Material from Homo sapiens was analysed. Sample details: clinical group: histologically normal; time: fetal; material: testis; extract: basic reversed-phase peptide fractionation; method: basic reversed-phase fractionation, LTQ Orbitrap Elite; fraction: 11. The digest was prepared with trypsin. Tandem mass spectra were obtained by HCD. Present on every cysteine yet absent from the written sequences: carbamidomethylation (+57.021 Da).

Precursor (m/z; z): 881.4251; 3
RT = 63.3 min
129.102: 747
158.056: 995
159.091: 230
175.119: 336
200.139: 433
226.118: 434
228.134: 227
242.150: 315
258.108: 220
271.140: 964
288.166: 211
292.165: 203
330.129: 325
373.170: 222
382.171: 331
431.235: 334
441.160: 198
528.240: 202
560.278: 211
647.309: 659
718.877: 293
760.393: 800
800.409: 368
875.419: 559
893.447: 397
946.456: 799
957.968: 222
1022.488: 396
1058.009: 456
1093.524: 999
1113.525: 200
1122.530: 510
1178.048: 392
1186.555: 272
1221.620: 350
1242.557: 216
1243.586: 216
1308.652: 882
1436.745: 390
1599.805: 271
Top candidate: [Carbamyl]-NLQEAEEWYKSKFADLSEAANR
P(correct): 0.99
PTMs: carbamylation on the N-terminus
Molecular formula: C115H172N32O40
Error: +4.8 ppm
Protein: Vimentin (VIM, P08670)
Protein positions: 283-304
Neutral mass: 2641.253 Da
Residues whose order the peaks leave open: A19-N21
Peak labels: 158.056 (b1) | 159.091 (immonium W) | 175.119 (y1) | 242.150 (internal LQ) | 258.108 (internal QE) | 271.140 (b2) | 292.165 (internal YK) | 330.129 (internal EAE) | 382.171 (b3-NH3) | 431.235 (y4) | 528.240 (b4) | 560.278 (y5) | 647.309 (y6) | 718.877 (y13++) | 760.393 (y7) | 800.409 (y14++) | 875.419 (y8) | 893.447 (y15++) | 946.456 (y9) | 957.968 (y16++) | 1022.488 (y17++) | 1058.009 (y18++) | 1093.524 (y10) | 1113.525 (y19-H2O++) | 1122.530 (y19++) | 1178.048 (y20-NH3++) | 1186.555 (y20++) | 1221.620 (y11) | 1308.652 (y12) | 1436.745 (y13) | 1599.805 (y14)